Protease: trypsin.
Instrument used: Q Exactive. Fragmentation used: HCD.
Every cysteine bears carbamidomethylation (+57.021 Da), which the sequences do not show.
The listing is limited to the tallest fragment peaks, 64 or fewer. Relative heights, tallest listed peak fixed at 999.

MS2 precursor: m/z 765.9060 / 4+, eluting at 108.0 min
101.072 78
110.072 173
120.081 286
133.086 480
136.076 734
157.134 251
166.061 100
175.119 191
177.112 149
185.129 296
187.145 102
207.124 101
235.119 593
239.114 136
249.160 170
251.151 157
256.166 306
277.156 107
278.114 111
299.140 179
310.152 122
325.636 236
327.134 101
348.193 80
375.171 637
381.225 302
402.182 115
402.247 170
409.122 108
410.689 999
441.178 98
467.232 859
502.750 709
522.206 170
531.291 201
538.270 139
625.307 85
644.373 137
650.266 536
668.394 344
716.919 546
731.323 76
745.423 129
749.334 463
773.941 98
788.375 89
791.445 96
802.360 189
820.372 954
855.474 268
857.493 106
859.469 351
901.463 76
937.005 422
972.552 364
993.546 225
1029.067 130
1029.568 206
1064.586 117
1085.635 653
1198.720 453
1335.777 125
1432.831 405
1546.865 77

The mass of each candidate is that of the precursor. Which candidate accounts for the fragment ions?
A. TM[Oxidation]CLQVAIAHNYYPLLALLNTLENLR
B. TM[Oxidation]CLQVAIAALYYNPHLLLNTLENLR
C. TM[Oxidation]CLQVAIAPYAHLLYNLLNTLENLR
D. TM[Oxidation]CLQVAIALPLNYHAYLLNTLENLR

The answer is TM[Oxidation]CLQVAIAALYYNPHLLLNTLENLR, option B. How many b and y ions match? 15 for A, 25 for B, 15 for C and 15 for D.

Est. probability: 0.99
Assigned peaks:
175.119 → y(1)+ +R
402.247 → y(3)+ +NL
531.291 → y(4)+ +E
644.373 → y(5)+ +L
745.423 → y(6)+ +T
859.469 → y(7)+ +N
972.552 → y(8)+ +L
1085.635 → y(9)+ +L
1198.720 → y(10)+ +L
1335.777 → y(11)+ +H
668.394 → y(11)++
1432.831 → y(12)+ +P
716.919 → y(12)++
1546.865 → y(13)+ +N
773.941 → y(13)++
855.474 → y(14)++ +Y
937.005 → y(15)++ +Y
993.546 → y(16)++ +L
1029.067 → y(17)++ +A
1064.586 → y(18)++ +A
409.122 → b(3)+ +TM[Oxidation]C
522.206 → b(4)+ +L
650.266 → b(5)+ +Q
749.334 → b(6)+ +V
820.372 → b(7)+ +A
731.323 → b(6)-H2O+
802.360 → b(7)-H2O+
157.134 → AI-CO internal
185.129 → AI internal
207.124 → PH-CO internal
235.119 → PH internal
249.160 → LY-CO internal
251.151 → HL internal
256.166 → AIA internal
277.156 → LY internal
278.114 → YN internal
299.140 → YY-CO internal
327.134 → YY internal
348.193 → ALY internal
375.171 → YNP internal
402.182 → CLQ internal
441.178 → YYN internal
101.072 → imm. Q
110.072 → imm. H
136.076 → imm. Y
1029.568 → y(17)++ M+1
Further peaks fit a co-eluting peptide: THAPTVLALGFM[Oxidation]ALYSLLPHK, charge 3, m/z 766.09; its peaks: b(2)+ 239.114, b(3)+ 310.152, y(3)+ 381.225, b(8)+ 791.445, y(7)+ 857.493